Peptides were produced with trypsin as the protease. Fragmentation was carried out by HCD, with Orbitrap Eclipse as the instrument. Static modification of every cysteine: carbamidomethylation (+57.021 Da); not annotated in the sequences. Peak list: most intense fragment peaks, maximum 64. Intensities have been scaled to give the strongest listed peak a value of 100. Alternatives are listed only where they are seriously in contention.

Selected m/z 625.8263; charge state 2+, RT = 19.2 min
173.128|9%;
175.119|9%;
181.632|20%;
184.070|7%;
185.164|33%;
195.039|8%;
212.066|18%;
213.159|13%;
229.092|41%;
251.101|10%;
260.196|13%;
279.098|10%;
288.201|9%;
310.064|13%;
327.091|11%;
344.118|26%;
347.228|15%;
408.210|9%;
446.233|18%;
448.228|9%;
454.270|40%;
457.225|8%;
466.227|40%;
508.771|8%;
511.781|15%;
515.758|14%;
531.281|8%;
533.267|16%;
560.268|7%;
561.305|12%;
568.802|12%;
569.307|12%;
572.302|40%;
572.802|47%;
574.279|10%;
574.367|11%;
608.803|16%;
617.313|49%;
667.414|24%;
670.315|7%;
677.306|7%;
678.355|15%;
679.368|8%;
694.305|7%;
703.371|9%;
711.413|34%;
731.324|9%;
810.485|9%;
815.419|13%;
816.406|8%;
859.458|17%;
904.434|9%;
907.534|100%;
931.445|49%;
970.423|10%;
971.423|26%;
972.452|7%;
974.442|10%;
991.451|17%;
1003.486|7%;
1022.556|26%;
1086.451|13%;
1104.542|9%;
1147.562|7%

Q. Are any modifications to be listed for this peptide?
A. No, none.

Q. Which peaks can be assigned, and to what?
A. y2 (260.196), y3 (347.228), y5 (574.367), y6 (711.413), y7 (810.485), y8 (907.534), y8++ (454.270), y9 (1022.556), y9++ (511.781), y10++ (568.802), b2 (229.092), b3 (344.118), b6 (677.306), b8 (904.434), b9 (991.451), b10 (1104.542), b2-NH3 (212.066), b3-NH3 (327.091), b9-NH3 (974.442), precursor-NH3++ (617.313), internal PVHN (448.228), y10++ M+1 (569.307)

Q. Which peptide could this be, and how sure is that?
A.
#1 NNDPVHNISLK, 99%

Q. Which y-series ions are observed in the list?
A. y2, y3, y5, y6, y7, y8, y9 and y10.

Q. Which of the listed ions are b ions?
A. b2, b3, b6, b8, b9 and b10.

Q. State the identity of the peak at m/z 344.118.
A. m/z 344.118 is due to b3, that is, the first 3 residues (NND), charge 1+.

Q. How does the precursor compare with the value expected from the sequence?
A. The theoretical m/z is 625.8280, which gives an error of -2.8 ppm.